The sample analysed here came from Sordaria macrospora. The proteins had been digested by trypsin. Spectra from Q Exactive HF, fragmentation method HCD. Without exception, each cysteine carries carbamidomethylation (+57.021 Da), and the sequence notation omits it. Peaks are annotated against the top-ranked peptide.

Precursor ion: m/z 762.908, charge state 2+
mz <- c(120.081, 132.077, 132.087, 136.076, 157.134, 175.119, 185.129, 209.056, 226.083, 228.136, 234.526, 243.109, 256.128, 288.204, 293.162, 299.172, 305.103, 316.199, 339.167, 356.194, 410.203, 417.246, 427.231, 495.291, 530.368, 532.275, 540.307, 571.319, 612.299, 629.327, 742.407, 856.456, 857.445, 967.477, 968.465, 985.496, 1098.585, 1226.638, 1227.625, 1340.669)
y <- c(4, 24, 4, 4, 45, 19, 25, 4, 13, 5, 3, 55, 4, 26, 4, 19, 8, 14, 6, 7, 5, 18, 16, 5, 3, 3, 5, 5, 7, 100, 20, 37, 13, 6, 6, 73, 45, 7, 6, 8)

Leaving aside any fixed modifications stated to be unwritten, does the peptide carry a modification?
No, none to report.

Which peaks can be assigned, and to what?
- 175.119: y1
- 288.204: y2
- 417.246: y3
- 532.275: y4
- 629.327: y5
- 742.407: y6
- 856.456: y7
- 985.496: y8
- 1098.585: y9
- 1226.638: y10
- 185.129: b2
- 299.172: b3
- 427.231: b4
- 612.299: y5-NH3
- 967.477: y8-H2O
- 968.465: y8-NH3
- 410.203: b4-NH3
- 157.134: a2
- 228.136: IN internal
- 243.109: NQ internal
- 356.194: INQ internal

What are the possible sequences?
- AINQLENLPDELR [confident]